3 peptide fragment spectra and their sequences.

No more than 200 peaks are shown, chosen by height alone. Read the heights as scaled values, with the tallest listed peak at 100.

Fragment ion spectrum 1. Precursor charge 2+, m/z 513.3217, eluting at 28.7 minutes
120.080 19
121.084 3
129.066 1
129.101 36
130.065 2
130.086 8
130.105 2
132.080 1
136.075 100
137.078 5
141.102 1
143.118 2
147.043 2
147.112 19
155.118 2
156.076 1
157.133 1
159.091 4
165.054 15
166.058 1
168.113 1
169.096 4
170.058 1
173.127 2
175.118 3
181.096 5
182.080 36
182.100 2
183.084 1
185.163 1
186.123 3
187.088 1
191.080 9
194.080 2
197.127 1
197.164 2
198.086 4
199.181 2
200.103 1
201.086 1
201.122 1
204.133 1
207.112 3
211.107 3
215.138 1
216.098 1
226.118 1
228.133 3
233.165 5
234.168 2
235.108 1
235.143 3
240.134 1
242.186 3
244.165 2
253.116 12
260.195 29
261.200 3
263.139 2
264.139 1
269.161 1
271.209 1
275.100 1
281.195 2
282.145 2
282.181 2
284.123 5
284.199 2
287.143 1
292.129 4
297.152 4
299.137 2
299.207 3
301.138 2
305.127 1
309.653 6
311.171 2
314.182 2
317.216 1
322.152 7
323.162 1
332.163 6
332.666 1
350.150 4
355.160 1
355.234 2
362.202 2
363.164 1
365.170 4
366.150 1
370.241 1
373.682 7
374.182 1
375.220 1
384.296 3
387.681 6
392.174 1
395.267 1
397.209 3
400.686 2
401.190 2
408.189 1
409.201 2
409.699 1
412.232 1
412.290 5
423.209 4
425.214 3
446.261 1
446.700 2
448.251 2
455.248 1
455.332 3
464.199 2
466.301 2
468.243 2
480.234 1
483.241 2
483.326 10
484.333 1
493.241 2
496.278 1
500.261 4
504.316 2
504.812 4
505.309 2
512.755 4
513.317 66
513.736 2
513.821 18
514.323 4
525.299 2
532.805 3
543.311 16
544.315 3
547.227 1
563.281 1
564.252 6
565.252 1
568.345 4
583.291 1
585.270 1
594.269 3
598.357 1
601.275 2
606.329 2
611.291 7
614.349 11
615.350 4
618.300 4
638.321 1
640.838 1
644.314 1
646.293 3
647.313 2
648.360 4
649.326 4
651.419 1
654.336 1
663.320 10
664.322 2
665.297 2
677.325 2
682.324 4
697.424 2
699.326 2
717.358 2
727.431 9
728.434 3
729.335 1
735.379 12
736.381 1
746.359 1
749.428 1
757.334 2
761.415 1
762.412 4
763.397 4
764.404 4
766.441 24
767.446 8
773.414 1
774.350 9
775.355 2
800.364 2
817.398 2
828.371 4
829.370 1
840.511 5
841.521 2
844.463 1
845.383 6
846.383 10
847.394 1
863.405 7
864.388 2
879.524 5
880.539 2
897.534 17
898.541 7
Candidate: KGLLAPADLK - 0.99
Precursor error: +0.7 ppm
Identified fragments: y1-H2O = 129.101, y1-NH3 = 130.086, y1-H2O 13C = 130.105, y1 = 147.112, b2-H2O = 168.113, b2-NH3 = 169.096, b2 = 186.123, b5-H2O(2+) = 233.165, int(APA) = 240.134, y2-H2O = 242.186, y2 = 260.195, y2 13C = 261.200, a3 = 271.209, b3-H2O = 281.195, b3-NH3 = 282.181, int(PAD) = 284.123, b3 = 299.207, int(APAD) = 355.160, int(GLLA) = 355.234, y3 = 375.220, a4 = 384.296, b4-NH3 = 395.267, int(PADL) = 397.209, b4 = 412.290, y4 = 446.261, a5 = 455.332, b5-NH3 = 466.301, b5 = 483.326, b5 13C = 484.333, precursor-H2O(2+) = 504.316, precursor(2+) = 513.317, precursor(2+) 13C = 513.821, precursor(2+) 13C2 = 514.323, y5-H2O = 525.299, y5 = 543.311, y5 13C = 544.315, y6 = 614.349, y6 13C = 615.350, b7 = 651.419, y7 = 727.431, y7 13C = 728.434, b8 = 766.441, b8 13C = 767.446, y8 = 840.511, y8 13C = 841.521, b9 = 879.524, y9 = 897.534, y9 13C = 898.541

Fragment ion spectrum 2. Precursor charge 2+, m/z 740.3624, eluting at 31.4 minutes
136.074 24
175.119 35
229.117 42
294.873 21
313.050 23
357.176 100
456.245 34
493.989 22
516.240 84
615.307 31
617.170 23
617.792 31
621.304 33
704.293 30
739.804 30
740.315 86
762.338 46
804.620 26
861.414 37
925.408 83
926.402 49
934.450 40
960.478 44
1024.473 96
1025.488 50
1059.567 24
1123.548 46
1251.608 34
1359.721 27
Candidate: VEQVVYM(+15.99)VPEDR - 0.99
Precursor error: +1.8 ppm
Identified fragments: imm(Y) = 136.074, y1 = 175.119, b2 = 229.117, b3 = 357.176, b4 = 456.245, y4 = 516.240, y5 = 615.307, y10-NH3(2+) = 617.792, y6 = 762.338, y7-CH4SO = 861.414, y7 = 925.408, y8-CH4SO = 960.478, y8 = 1024.473, y9 = 1123.548, y10 = 1251.608

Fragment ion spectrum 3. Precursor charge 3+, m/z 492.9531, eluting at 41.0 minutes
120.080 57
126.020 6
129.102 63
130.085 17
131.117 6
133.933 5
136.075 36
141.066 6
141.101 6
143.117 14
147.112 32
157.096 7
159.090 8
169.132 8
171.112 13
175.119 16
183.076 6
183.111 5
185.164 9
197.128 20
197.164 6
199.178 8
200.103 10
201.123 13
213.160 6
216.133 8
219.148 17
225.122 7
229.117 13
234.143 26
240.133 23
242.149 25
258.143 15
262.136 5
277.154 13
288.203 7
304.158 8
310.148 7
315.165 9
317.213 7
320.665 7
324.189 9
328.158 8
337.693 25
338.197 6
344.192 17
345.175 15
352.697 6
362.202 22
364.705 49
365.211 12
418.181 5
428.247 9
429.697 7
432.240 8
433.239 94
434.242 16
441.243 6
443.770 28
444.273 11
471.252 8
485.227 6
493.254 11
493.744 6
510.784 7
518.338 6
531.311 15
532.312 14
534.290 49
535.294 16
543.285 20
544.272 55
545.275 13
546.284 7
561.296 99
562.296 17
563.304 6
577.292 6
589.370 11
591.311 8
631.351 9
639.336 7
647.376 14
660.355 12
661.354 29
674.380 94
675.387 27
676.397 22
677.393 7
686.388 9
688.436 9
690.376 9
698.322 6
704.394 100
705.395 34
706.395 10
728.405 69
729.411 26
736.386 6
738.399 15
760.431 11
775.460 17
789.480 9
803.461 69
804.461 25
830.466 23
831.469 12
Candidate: KEYLLGVLQAQSK - 0.99
Precursor error: +1.8 ppm
Identified fragments: y1-H2O = 129.102, y1-NH3 = 130.085, imm(Y) = 136.075, int(LG-CO) = 143.117, y1 = 147.112, int(GV) = 157.096, int(LG) = 171.112, int(VL-CO) = 185.164, int(QA) = 200.103, int(VL) = 213.160, y2-H2O = 216.133, y2 = 234.143, b2-H2O = 240.133, int(LQ) = 242.149, b2 = 258.143, int(YL) = 277.154, b5(2+) = 324.189, int(QAQ) = 328.158, y6(2+) = 337.693, y6(2+) 13C = 338.197, y3-H2O = 344.192, y3-NH3 = 345.175, b6(2+) = 352.697, y3 = 362.202, y4 = 433.239, y4 13C = 434.242, int(LQAQ) = 441.243, b4 = 534.290, b4 13C = 535.294, y5-H2O = 543.285, y5-NH3 = 544.272, y5-NH3 13C = 545.275, y5 = 561.296, y5 13C = 562.296, y5 13C2 = 563.304, b5 = 647.376, y6 = 674.380, y6 13C = 675.387, a6 = 676.397, b6-H2O = 686.388, b6 = 704.394, b6 13C = 705.395, b6 13C2 = 706.395, b7 = 803.461, b7 13C = 804.461, y8 = 830.466, y8 13C = 831.469

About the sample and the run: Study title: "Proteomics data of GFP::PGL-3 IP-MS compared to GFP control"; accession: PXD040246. The biological source of the sample is Caenorhabditis elegans. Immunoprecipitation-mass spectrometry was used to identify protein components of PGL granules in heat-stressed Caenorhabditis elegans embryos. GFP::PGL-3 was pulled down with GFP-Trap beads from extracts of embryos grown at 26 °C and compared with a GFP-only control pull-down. Sample conditions: material: embryos; treatment: heat stress (26 °C); extract: GFP-Trap immunoprecipitation. The enzyme used for digestion was trypsin. Fragmentation was carried out by HCD, with Orbitrap Exploris 480 as the instrument.